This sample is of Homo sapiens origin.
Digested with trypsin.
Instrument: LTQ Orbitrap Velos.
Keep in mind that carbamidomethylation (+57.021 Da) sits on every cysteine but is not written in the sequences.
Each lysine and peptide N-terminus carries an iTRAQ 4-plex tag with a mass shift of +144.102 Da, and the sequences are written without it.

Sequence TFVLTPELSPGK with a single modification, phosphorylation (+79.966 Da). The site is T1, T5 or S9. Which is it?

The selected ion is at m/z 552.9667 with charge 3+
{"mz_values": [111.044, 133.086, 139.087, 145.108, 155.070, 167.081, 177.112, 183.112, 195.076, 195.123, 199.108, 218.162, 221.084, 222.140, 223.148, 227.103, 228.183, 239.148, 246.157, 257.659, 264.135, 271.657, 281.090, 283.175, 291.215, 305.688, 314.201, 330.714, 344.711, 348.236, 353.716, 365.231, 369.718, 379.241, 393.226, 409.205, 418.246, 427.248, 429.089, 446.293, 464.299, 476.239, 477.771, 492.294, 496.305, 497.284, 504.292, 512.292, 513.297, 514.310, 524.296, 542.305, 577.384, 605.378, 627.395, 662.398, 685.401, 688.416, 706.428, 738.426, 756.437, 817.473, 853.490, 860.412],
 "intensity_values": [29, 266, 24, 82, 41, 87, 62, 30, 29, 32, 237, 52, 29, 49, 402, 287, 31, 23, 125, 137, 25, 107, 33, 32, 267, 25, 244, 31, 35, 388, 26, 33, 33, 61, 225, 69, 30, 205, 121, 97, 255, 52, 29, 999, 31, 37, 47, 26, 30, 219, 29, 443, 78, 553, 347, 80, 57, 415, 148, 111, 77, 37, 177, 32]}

With the modification at S9, the peptide reads TFVLTPELS[+79.9663]PGK. Ion evidence (y(7)^2 at 476.239 and b(5) at 706.428) fits S9, not T5. b(2) at 393.226, b(3) at 492.294 and b(4) at 605.378 will fit S9 but will not fit T1.

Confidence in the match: firm, 99%
Peak annotations: 145.108 is intact tag, 199.108 is int TP, 218.162 is a(1), 223.148 is y(3)^2, 227.103 is int PE, 246.157 is b(1), 257.659 is y(4)-H3PO4^2, 281.090 is int LS[+79.9663], 291.215 is y(1), 314.201 is y(5)-H3PO4^2, 348.236 is y(2), 365.231 is a(2), 393.226 is b(2), 427.248 is y(7)-H3PO4^2, 464.299 is a(3), 476.239 is y(7)^2, 477.771 is y(8)-H3PO4^2, 492.294 is b(3), 514.310 is y(4)-H3PO4, 577.384 is a(4), 605.378 is b(4), 627.395 is y(5)-H3PO4, 688.416 is b(5)-H2O, 706.428 is b(5), 756.437 is y(6)-H3PO4, 853.490 is y(7)-H3PO4